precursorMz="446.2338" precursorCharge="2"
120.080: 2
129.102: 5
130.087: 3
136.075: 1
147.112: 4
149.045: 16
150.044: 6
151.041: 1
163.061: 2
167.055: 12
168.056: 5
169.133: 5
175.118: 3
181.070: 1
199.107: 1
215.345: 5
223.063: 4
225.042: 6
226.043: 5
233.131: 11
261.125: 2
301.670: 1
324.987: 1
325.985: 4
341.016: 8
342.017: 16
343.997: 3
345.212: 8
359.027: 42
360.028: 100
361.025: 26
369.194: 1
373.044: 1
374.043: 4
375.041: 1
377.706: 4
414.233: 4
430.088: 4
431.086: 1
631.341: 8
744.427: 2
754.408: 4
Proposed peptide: M[Oxidation]LGQTPTK
Match confidence: 90%
Alternative assignments: none close
Error: -0.1 ppm | Matched intensity: 13% | Backbone bonds with an ion: 4 of 7 | Protein match: Troponin C, skeletal muscle (Tnnc2, P20801) | Location: 46-53 | Precursor neutral mass: 890.453 Da | Residues the ladder does not order: G3-T5, P6-T7
Fragment matches:
120.080: 2 n/a
129.102: 5 y1-18
130.087: 3 y1-17
136.075: 1 n/a
147.112: 4 y1
149.045: 16 n/a
150.044: 6 n/a
151.041: 1 n/a
163.061: 2 n/a
167.055: 12 n/a
168.056: 5 n/a
169.133: 5 n/a
175.118: 3 n/a
181.070: 1 n/a
199.107: 1 n/a
215.345: 5 n/a
223.063: 4 n/a
225.042: 6 n/a
226.043: 5 n/a
233.131: 11 a2
261.125: 2 b2
301.670: 1 n/a
324.987: 1 n/a
325.985: 4 n/a
341.016: 8 n/a
342.017: 16 n/a
343.997: 3 n/a
345.212: 8 y3
359.027: 42 n/a
360.028: 100 n/a
361.025: 26 n/a
369.194: 1 n/a
373.044: 1 n/a
374.043: 4 n/a
375.041: 1 n/a
377.706: 4 n/a
414.233: 4 precursor-64^2+
430.088: 4 n/a
431.086: 1 n/a
631.341: 8 y6
744.427: 2 y7
754.408: 4 n/a

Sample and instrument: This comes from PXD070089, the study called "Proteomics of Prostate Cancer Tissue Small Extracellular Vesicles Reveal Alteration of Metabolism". The sample was obtained from Mus musculus. sEVs isolated by ultracentrifugation with an iodixanol cushion; urea lysis, reduction and alkylation, acetone precipitation, trypsin digestion, C18 desalting; label-free LC-MS/MS on a Q Exactive HF. The proteins had been digested by trypsin. These are HCD spectra acquired on Q Exactive HF.